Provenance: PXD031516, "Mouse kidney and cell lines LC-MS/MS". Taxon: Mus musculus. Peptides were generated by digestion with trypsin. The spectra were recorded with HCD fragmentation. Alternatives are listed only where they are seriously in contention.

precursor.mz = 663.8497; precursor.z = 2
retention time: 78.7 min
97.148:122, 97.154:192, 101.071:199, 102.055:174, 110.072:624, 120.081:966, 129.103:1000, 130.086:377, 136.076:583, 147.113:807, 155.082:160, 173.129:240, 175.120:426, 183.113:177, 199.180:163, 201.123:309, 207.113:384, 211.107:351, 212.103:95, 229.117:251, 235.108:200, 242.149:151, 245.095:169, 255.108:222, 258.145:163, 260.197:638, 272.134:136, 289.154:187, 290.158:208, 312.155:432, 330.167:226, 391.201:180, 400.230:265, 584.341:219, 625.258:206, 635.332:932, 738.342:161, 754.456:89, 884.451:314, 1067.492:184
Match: (ac)-SVTLHTDVGDIK, fairly confident
Mods: acetylation on the N-terminus
Molecular formula: C57H95N15O21
Cleavages seen: 5 of 11
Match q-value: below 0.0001
Measured neutral mass: 1325.685 Da
Stretches of unproven order: S1-V2, H5-D10
Peaks accounted for:
m/z 147.11: y1
m/z 260.20: y2
m/z 884.45: y8
m/z 229.12: b2
m/z 330.17: b3
m/z 1067.49: b10
m/z 129.10: y1-H2O
m/z 130.09: y1-NH3
m/z 211.11: b2-H2O
m/z 312.16: b3-H2O
m/z 102.06: a1
m/z 201.12: a2
m/z 110.07: Imm-H